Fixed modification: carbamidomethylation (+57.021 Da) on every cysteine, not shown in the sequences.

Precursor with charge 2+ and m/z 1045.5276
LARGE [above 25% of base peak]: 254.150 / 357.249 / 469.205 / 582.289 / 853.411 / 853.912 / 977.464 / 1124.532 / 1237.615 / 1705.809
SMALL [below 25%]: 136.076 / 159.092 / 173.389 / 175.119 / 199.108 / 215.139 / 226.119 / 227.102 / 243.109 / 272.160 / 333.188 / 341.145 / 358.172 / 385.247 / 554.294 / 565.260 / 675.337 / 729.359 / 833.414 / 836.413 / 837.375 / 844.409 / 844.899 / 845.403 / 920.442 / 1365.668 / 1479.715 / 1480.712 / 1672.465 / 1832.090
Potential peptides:
1. LTGLPENQIFGSGTNLDSAR (0.99)
Modified residues: none
Molecular formula: C89H144N26O32
Share of listed intensity explained: 91%
Order not shown by the fragments: L1-T2, P5-E6, G13-T14, N15-D17, S18-A19
Peaks accounted for: y1 (175.119), y3 (333.188), y6 (675.337), y8 (833.414), y9 (920.442), y10 (977.464), y11 (1124.532), y12 (1237.615), y13 (1365.668), y14 (1479.715), y16 (1705.809), y16^2+ (853.411), b2 (215.139), b3 (272.160), b4 (385.247), y16-H2O^2+ (844.409), y16-NH3^2+ (844.899), b3-H2O (254.150), b8-NH3 (836.413), a4 (357.249), PE-CO internal (199.108), PE internal (227.102), NQ internal (243.109), PEN internal (341.145), PENQ internal (469.205), PENQI internal (582.289), PENQIF internal (729.359), y16-NH3^2+ 13C (845.403), y16^2+ 13C (853.912), y14 13C (1480.712)

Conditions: Conditions of this sample: organism: human gut microbiota; material: fecal microbes (stool). Digestion of the proteins employed trypsin. Instrument: Orbitrap Fusion; fragmentation: HCD.